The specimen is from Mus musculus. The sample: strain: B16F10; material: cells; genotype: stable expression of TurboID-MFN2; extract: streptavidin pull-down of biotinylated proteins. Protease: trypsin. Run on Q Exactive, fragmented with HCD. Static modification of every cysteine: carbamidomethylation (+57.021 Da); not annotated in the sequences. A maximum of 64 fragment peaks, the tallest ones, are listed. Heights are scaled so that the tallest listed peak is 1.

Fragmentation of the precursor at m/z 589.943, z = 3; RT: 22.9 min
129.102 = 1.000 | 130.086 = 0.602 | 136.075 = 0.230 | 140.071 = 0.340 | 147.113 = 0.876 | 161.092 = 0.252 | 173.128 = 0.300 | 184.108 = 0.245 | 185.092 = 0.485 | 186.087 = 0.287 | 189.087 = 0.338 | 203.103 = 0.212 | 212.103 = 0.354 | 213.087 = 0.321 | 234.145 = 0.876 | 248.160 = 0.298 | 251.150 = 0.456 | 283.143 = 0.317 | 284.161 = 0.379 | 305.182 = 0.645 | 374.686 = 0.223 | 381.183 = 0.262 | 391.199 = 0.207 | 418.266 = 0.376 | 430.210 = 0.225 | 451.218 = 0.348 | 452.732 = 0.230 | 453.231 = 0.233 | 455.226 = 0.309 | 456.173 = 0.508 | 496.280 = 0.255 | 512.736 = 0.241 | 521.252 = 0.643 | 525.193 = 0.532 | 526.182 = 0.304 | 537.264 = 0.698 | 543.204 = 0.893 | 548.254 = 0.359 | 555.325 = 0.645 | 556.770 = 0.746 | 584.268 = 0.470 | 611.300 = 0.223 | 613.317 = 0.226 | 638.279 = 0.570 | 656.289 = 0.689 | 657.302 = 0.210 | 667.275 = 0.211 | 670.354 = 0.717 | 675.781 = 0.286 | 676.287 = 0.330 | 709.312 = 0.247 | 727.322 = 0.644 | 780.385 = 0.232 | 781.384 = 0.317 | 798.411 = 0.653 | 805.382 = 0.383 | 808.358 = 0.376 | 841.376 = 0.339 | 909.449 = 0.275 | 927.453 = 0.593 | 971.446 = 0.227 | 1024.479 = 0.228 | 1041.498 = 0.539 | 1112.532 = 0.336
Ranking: {"QTE[-18.0106]DSLANEQDHLASK": "very low, 30%", "QTEDS[-18.0106]LANEQDHLASK": "very low, 20%", "QT[-18.0106]EDSLANEQDHLASK": "very low, 20%", "QTED[-18.0106]SLANEQDHLASK": "very low, 10%"}
Positional isomers that this scan does not fully resolve.
Protein: Kinectin (Ktn1, Q61595) | Protein's organism: Mus musculus | Measured neutral mass: 1766.807 Da
Fragment annotation (best match):
129.102 = 1.000 <y1-H2O> | 130.086 = 0.602 <y1-NH3> | 136.075 = 0.230 <none> | 140.071 = 0.340 <none> | 147.113 = 0.876 <y1> | 161.092 = 0.252 <none> | 173.128 = 0.300 <none> | 184.108 = 0.245 <none> | 185.092 = 0.485 <none> | 186.087 = 0.287 <internal AN> | 189.087 = 0.338 <none> | 203.103 = 0.212 <none> | 212.103 = 0.354 <b2-H2O> | 213.087 = 0.321 <b2-NH3> | 234.145 = 0.876 <y2> | 248.160 = 0.298 <none> | 251.150 = 0.456 <internal HL> | 283.143 = 0.317 <none> | 284.161 = 0.379 <none> | 305.182 = 0.645 <y3> | 374.686 = 0.223 <none> | 381.183 = 0.262 <none> | 391.199 = 0.207 <y7-NH3(2+)> | 418.266 = 0.376 <y4> | 430.210 = 0.225 <none> | 451.218 = 0.348 <none> | 452.732 = 0.230 <none> | 453.231 = 0.233 <none> | 455.226 = 0.309 <y8-H2O(2+)> | 456.173 = 0.508 <b4> | 496.280 = 0.255 <none> | 512.736 = 0.241 <y9-NH3(2+)> | 521.252 = 0.643 <y9(2+)> | 525.193 = 0.532 <b5-H2O> | 526.182 = 0.304 <b5-NH3> | 537.264 = 0.698 <none> | 543.204 = 0.893 <b5> | 548.254 = 0.359 <y10-NH3(2+)> | 555.325 = 0.645 <y5> | 556.770 = 0.746 <y10(2+)> | 584.268 = 0.470 <parent-NH3(3+)> | 611.300 = 0.223 <none> | 613.317 = 0.226 <y11(2+)> | 638.279 = 0.570 <b6-H2O> | 656.289 = 0.689 <b6> | 657.302 = 0.210 <none> | 667.275 = 0.211 <b12-NH3(2+)> | 670.354 = 0.717 <y6> | 675.781 = 0.286 <b12(2+)> | 676.287 = 0.330 <b12(2+) isotope> | 709.312 = 0.247 <b7-H2O> | 727.322 = 0.644 <b7> | 780.385 = 0.232 <none> | 781.384 = 0.317 <y7-NH3> | 798.411 = 0.653 <y7> | 805.382 = 0.383 <none> | 808.358 = 0.376 <none> | 841.376 = 0.339 <b8> | 909.449 = 0.275 <y8-H2O> | 927.453 = 0.593 <y8> | 971.446 = 0.227 <none> | 1024.479 = 0.228 <y9-NH3> | 1041.498 = 0.539 <y9> | 1112.532 = 0.336 <y10>